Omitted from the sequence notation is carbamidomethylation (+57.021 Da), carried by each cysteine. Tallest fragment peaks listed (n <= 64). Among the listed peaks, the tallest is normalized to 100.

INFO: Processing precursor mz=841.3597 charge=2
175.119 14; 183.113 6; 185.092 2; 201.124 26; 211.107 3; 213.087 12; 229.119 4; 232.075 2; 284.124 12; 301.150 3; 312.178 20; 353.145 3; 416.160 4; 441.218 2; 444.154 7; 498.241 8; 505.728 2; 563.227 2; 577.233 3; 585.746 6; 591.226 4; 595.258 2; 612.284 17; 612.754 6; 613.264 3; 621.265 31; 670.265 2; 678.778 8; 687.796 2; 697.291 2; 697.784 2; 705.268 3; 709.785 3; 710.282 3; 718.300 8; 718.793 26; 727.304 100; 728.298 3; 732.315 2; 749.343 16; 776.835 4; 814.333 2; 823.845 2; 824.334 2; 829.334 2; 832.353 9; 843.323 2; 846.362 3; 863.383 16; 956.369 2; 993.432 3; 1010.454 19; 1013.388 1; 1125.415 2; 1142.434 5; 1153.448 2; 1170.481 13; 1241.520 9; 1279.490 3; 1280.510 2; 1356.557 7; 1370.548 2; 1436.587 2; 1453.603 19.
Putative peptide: EVPDACFNHNGEHR (confidence 99%)
Modifications: only the fixed ones
Molecular formula: C69H100N24O24S
Precursor error: -0.9 ppm
Taxon: Homo sapiens
Residues whose order the peaks leave open: D4-A5
Interpreted peaks: y1 (175.12) | y2 (312.18) | y3 (441.22) | y4 (498.24) | y5 (612.28) | y6 (749.34) | y7 (863.38) | y8 (1010.45) | y8++ (505.73) | y9 (1170.48) | y9++ (585.75) | y11 (1356.56) | y11++ (678.78) | y12 (1453.60) | y12++ (727.30) | y13++ (776.84) | b2 (229.12) | b12 (1370.55) | y5-NH3 (595.26) | y6-NH3 (732.32) | y7-NH3 (846.36) | y8-NH3 (993.43) | y9-NH3 (1153.45) | y9-NH3++ (577.23) | y10-NH3++ (612.75) | y11-NH3++ (670.27) | y12-NH3 (1436.59) | y12-H2O++ (718.30) | y12-NH3++ (718.79) | b2-H2O (211.11) | a2 (201.12) | precursor-H2O++ (832.35) | int. PD-CO (185.09) | int. PD (213.09) | int. AC (232.08) | int. PDA (284.12) | int. PDAC (444.15) | int. PDACF (591.23) | int. PDACFN (705.27)

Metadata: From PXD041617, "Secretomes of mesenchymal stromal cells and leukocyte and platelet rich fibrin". Species sampled: Homo sapiens. The sample: material: L-PRF conditioned medium; extract: conditioned medium, 3 kDa ultrafiltration. Protein cleavage by trypsin. Instrument used: LTQ Orbitrap Elite. Fragmentation used: HCD.